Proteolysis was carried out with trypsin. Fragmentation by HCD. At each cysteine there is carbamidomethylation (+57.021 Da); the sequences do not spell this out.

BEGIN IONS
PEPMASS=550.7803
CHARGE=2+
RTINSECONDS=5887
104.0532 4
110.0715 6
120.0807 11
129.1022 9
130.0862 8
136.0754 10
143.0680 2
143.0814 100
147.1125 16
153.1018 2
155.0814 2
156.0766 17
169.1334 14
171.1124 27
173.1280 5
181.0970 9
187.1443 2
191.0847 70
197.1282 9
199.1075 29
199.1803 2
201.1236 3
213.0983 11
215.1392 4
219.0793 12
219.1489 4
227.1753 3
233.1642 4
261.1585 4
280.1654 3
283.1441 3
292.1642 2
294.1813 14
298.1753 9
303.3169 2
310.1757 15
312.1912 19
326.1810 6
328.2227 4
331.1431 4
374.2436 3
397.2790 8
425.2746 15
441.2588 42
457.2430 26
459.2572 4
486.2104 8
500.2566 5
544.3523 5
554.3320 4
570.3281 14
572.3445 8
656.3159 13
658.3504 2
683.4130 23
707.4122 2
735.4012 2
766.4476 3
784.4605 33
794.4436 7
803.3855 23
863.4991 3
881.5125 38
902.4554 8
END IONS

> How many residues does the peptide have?
10 amino acid residues.

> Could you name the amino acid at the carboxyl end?
H, histidine.

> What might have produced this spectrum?
- TPVFGICLGH - 0.99

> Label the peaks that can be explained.
immonium H 110.0715 | immonium F 120.0807 | y(1) 156.0766 | a(2) 171.1124 | b(2)-H2O 181.0970 | b(2) 199.1075 | y(2) 213.0983 | b(3)-H2O 280.1654 | b(3) 298.1753 | y(3) 326.1810 | int(GIC) 331.1431 | y(4) 486.2104 | y(9)++ 500.2566 | y(6) 656.3159 | y(7) 803.3855 | y(8) 902.4554